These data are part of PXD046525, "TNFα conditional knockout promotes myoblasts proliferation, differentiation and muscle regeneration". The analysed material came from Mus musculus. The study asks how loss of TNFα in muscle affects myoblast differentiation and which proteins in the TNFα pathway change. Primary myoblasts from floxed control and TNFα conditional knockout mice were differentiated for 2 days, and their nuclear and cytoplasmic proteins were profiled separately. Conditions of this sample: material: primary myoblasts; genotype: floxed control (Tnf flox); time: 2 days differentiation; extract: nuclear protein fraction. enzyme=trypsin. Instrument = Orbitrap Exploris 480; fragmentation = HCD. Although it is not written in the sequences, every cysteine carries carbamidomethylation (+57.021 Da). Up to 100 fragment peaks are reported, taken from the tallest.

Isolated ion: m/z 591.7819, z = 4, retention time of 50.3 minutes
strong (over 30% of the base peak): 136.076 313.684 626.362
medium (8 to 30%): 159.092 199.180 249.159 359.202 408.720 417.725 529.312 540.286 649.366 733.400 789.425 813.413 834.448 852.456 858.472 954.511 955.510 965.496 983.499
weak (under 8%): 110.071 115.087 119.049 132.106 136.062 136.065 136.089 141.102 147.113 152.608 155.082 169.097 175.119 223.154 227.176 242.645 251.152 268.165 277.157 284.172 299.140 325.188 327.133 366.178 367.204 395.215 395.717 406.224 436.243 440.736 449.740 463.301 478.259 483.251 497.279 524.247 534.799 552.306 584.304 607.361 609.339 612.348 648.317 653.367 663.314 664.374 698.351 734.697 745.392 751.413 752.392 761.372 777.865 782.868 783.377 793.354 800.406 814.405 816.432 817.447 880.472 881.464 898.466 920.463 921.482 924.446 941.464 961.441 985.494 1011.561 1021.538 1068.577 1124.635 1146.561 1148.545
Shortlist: {"YLSDLHAPGDPAWQCIGAQHK": "90%"}
Modified residues: only the fixed ones | Molecular formula: C105H154N30O31S | Theoretical neutral mass: 2363.1117 Da | Mass error: -5.6 ppm | Share of listed intensity explained: 23% | Bond coverage: 9 of 20 | From protein: Exocyst complex component 2 (Exoc2, Q9D4H1) | Position in protein: 359-379 | Taxon: Mus musculus | Observed mass: 2363.098 Da | Residues the ladder does not order: Y1-L2, S3-A7, P8-D10, P11-W13, G17-Q19
Peaks accounted for: immonium Y 136.076; a2 249.159; immonium W 159.092; y7 813.413; y5 540.286; b2 277.157; immonium H 110.071; y1 147.113; y11 2+ 648.317; y8 941.464; y8-NH3 924.446; y6 653.367; y14 2+ 782.868; y2 284.172; b7 800.406; b11-H2O 1148.545; internal DLH 366.178
Looks chimeric with: HIVLSGGSTMYPGLPSR (3+, m/z 591.31): y1 175.119; b2 251.152; y3 359.202; b4 463.301; y5 529.312; b6 607.361; y6 626.362; b7 664.374; b8 751.413; y7 789.425; b9 852.456; y8 920.463; b10 983.499; b11 1146.561